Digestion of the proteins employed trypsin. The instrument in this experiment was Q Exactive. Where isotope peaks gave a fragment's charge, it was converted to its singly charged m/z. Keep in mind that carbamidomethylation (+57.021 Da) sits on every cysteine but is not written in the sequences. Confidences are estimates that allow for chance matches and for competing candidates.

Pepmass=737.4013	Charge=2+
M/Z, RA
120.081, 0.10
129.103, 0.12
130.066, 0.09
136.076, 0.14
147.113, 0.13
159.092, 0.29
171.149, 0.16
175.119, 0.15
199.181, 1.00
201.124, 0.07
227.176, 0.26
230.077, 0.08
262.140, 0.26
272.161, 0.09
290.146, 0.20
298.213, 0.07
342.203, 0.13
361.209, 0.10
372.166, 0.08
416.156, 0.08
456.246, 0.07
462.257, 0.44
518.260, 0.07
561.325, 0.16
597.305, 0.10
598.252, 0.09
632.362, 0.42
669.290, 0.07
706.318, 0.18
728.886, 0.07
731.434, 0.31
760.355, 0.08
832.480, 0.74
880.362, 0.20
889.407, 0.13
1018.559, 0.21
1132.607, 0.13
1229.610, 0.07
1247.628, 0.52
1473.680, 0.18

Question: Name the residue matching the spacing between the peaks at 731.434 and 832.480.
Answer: Spacing 101.046 -> threonine (T), residue mass 101.048.

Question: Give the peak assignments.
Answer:
| m/z | ion |
|---|---|
| 147.113 | y1 +K |
| 262.140 | y2 +D |
| 361.209 | y3 +V |
| 462.257 | y4 +T |
| 561.325 | y5 +V |
| 632.362 | y6 +A |
| 731.434 | y7 +V |
| 832.480 | y8 +T |
| 1018.559 | y9 +W |
| 1132.607 | y10 +N |
| 1247.628 | y11 +D |
| 227.176 | b2 +LI |
| 342.203 | b3 +D |
| 456.246 | b4 +N |
| 129.103 | y1-H2O |
| 1229.610 | y11-H2O |
| 199.181 | a2 |
| 728.886 | prec-NH3++ |
| 201.124 | internal TV |
| 230.077 | internal DN |
| 272.161 | internal TVA |
| 416.156 | internal DNW |
| 159.092 | Imm-W |

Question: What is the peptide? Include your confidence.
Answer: LIDNWTVAVTVDK
Estimated confidence: secure, 99%

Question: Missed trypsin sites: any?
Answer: No.

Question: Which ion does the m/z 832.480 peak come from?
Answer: m/z: 832.480 | Ion: y8 | Description: the last 8 residues (TVAVTVDK), charge 1+

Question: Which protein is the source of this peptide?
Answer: Voltage-dependent anion-selective channel (25N14.5, Q586M2), residues 247 to 259.

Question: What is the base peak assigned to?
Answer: The m/z 199.181 peak is a2, meaning the first 2 residues (LI), charge 1+, minus CO.